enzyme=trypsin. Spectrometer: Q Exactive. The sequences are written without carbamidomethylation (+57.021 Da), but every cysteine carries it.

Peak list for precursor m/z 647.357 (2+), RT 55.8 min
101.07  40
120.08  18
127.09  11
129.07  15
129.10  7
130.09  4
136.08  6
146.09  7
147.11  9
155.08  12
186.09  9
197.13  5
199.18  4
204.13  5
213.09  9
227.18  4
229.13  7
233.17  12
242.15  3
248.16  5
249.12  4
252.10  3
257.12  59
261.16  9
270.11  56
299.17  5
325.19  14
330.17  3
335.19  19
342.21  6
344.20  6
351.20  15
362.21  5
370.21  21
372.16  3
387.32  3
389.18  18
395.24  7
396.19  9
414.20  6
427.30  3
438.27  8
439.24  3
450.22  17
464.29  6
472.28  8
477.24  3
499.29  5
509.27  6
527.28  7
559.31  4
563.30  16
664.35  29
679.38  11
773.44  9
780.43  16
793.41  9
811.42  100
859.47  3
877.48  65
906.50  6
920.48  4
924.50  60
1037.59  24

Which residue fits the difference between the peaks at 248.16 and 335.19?
The two peaks differ by 87.03; this matches serine (S), residue mass 87.03.

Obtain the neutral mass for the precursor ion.
Computed: 1292.699 Da. Method: (m/z − 1.00728) × 2.

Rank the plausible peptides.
{"AGQLIFTLDSTK": "99%"}

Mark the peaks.
101.07 -> a2; 120.08 -> F immonium; 129.07 -> b2; 129.10 -> y1-H2O; 130.09 -> y1-NH3; 147.11 -> y1; 186.09 -> int GQ; 199.18 -> int LI-CO; 227.18 -> int LI; 229.13 -> a3; 233.17 -> int IF-CO; 242.15 -> int QL; 248.16 -> y2; 249.12 -> int FT; 257.12 -> b3; 261.16 -> int IF; 299.17 -> int GQL; 330.17 -> int TLD; 335.19 -> y3; 342.21 -> a4; 344.20 -> int IFT-H2O; 362.21 -> int IFT; 370.21 -> b4; 450.22 -> y4; 477.24 -> int FTLD; 563.30 -> y5; 664.35 -> y6; 793.41 -> y7-H2O; 811.42 -> y7; 906.50 -> y8-H2O; 924.50 -> y8; 1037.59 -> y9

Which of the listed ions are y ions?
y1, y2, y3, y4, y5, y6, y7, y8 and y9.

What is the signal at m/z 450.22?
The peak at m/z 450.22 is y4: the last 4 residues (DSTK), charge 1+.